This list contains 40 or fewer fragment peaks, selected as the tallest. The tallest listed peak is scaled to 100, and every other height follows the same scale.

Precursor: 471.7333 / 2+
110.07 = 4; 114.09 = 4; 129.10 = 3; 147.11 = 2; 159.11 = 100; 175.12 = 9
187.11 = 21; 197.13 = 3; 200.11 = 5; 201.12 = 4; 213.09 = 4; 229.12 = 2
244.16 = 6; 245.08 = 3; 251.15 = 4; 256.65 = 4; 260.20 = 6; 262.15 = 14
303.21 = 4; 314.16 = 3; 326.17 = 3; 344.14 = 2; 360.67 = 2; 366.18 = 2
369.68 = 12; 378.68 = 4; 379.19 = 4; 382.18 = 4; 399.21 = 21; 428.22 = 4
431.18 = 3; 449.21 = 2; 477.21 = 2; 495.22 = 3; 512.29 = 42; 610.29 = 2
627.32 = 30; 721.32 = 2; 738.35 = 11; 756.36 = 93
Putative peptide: SVEDIHSR
Chance of being right: 0.99
Modifications: none; Elemental formula: C38H63N13O15; Explained intensity: 89%; Protein match: Leukocyte elastase inhibitor A (Serpinb1a, Q9D154); Residues: 62-69; Neutral mass: 941.452 Da; Cleavage: one end was not made by the enzyme
Ion assignments: 175.12: y1, 262.15: y2, 399.21: y3, 512.29: y4, 256.65: y4^2+, 627.32: y5, 314.16: y5^2+, 756.36: y6, 378.68: y6^2+, 428.22: y7^2+, 187.11: b2, 431.18: b4, 382.18: y3-NH3, 610.29: y5-NH3, 738.35: y6-H2O, 369.68: y6-H2O^2+, 159.11: a2, 201.12: int VE-CO, 229.12: int VE, 245.08: int ED, 251.15: int IH, 344.14: int VED, 366.18: int DIH, 495.22: int EDIH, 110.07: immonium H

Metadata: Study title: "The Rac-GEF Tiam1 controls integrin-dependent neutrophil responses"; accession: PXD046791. Sample: Mus musculus. Experimental condition: material: neutrophils; treatment: fMLP; bait GST-Rac1-G15A; extract: GST-Rac1-G15A pull-down, high-pH reversed-phase fractions. The proteins were cleaved with trypsin. Instrument: Orbitrap Fusion Lumos, HCD.